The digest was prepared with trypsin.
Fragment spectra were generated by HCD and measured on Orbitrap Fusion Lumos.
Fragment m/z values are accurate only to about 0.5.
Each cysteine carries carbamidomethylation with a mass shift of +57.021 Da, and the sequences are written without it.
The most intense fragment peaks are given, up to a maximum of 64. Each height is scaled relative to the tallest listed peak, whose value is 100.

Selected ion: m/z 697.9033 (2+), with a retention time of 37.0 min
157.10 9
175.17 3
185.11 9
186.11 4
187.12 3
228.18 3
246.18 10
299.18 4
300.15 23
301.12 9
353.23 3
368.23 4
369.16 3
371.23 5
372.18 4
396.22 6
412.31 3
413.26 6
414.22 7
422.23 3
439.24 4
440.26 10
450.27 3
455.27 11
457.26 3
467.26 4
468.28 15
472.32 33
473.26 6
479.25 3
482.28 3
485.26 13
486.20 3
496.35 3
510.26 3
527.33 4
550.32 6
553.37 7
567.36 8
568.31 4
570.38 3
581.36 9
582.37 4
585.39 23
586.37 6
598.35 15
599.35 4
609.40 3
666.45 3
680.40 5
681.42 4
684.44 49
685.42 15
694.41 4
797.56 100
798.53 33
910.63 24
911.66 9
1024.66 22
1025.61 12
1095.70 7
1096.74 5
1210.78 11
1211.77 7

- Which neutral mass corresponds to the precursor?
  1393.792 Da, which is the difference m/z − 1.00728 multiplied by 2.

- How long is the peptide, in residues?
  Residue count: 13.

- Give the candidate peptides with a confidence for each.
  ALDANIIVIPEAR (99%)

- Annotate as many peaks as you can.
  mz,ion
175.17,y1
246.18,y2
472.32,y4
585.39,y5
684.44,y6
797.56,y7
910.63,y8
1024.66,y9
1095.70,y10
1210.78,y11
185.11,b2
300.15,b3
371.23,b4
485.26,b5
598.35,b6
228.18,y2-18
455.27,y4-17
567.36,y5-18
666.45,y6-18
353.23,b4-18
467.26,b5-18
468.28,b5-17
581.36,b6-17
694.41,b7-17
457.26,a5
570.38,a6
157.10,y1-18 or a2
473.26,y4 M+1
486.20,b5 M+1
582.37,b6-17 M+1
586.37,y5 M+1
599.35,b6 M+1
685.42,y6 M+1
798.53,y7 M+1
911.66,y8 M+1
1025.61,y9 M+1
1096.74,y10 M+1
1211.77,y11 M+1

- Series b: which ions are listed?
  b2, b3, b4, b5 and b6.

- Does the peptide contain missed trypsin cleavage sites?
  There are none.

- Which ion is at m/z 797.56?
  m/z 797.56 is assigned as y7, that is, the last 7 residues (IVIPEAR), charge 1+.

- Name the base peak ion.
  Assignment for m/z 797.56: y7, i.e. the last 7 residues (IVIPEAR), charge 1+.